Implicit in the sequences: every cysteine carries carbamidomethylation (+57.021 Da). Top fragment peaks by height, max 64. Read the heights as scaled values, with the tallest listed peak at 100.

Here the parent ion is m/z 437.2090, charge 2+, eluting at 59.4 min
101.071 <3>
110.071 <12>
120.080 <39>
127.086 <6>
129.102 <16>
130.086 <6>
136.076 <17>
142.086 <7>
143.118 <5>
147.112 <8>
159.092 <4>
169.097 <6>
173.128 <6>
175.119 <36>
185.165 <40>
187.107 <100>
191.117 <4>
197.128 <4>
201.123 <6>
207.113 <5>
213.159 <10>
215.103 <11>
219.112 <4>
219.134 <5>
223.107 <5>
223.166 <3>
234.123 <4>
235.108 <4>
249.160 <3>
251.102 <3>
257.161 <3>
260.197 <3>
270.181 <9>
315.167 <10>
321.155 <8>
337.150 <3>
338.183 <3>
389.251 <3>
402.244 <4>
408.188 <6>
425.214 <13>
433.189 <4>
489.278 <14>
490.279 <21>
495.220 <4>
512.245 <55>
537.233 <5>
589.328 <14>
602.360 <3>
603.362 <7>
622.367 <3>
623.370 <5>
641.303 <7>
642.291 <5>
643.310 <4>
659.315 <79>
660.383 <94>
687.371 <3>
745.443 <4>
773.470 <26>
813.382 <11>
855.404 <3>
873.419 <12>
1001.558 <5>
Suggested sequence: DVFSSYR (very high, 99%)
Modified residues: none | Molecular formula: C39H56N10O13 | Calculated mass: 872.4028 Da | Error: +0.7 ppm | Matched intensity: 48% | Protein: Uncharacterized protein (g.23206, A0A1B6GWR3) | Location: 176-182 | Measured neutral mass: 872.403 Da
Annotation: [(120.080, "imm(F)"), (136.076, "imm(Y)"), (175.119, "y1"), (187.107, "a2"), (207.113, "int FS-CO"), (215.103, "b2"), (223.107, "int SY-CO"), (235.108, "int FS"), (251.102, "int SY"), (321.155, "y2-NH3"), (338.183, "y2"), (408.188, "y3-NH3"), (425.214, "y3"), (495.220, "y4-NH3"), (512.245, "y4"), (641.303, "y5-H2O"), (642.291, "y5-NH3"), (659.315, "y5")]

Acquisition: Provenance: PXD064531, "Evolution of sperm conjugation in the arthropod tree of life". The digestion used trypsin. The instrument was Orbitrap Fusion Lumos.